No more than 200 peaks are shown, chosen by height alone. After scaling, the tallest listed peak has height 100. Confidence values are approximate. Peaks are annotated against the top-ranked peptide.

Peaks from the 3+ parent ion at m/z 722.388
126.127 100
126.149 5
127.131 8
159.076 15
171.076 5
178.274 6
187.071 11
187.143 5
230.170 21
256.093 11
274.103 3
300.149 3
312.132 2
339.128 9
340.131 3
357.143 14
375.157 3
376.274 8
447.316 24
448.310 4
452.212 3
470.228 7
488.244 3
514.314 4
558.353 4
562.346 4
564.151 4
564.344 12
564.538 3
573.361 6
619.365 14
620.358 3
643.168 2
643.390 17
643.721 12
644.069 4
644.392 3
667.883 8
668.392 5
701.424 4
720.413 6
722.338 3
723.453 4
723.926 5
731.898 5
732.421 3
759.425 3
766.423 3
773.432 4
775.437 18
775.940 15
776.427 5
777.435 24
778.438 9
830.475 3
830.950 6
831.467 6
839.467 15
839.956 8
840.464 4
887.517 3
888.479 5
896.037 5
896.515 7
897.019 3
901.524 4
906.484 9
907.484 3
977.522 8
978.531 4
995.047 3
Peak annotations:
y1 +K(tmt) 376.274
y2 +A 447.316
y3 +D 562.346
y4 +G 619.365
y5 +T 720.413
y6 +G 777.435
y7 +E 906.484
y8 +A 977.522
y9++ +K(tmt) 667.883
y11++ +SQ 775.437
y12++ +Q 839.467
b2 +DA 187.071
b3 +S 274.103
b4 +T 375.157
b5 +L 488.244
y6-H2O 759.425
y7-H2O 888.479
y11-H2O++ 766.423
y12-H2O++ 830.475
y12-NH3++ 830.950
b3-H2O 256.093
b4-H2O 357.143
b5-H2O 470.228
a2 159.076
internal-SQK(tmt) 573.361
internal-SQK(tmt)A 644.392
tag ion 230.170
tag reporter 126.127
tag reporter 127.131
y11++ M+1 775.940
y6 M+1 778.438
y7 M+1 907.484
y8 M+1 978.531
Plausible peptides:
* DASTLQSQK(tmt)AEGTGDAK(tmt), probability 99%
PTMs: a TMT 6/10/11-plex tag on K9 and a TMT 6/10/11-plex tag on K17; Cleavages seen: 14 of 16; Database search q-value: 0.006; Measured neutral mass: 2164.142 Da; Order not shown by the fragments: D1-A2, S7-Q8

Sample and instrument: The study's record names Homo sapiens and Rattus norvegicus. The proteins had been digested by Arg-C. The spectra come from Orbitrap Fusion Lumos, and fragmentation was by HCD.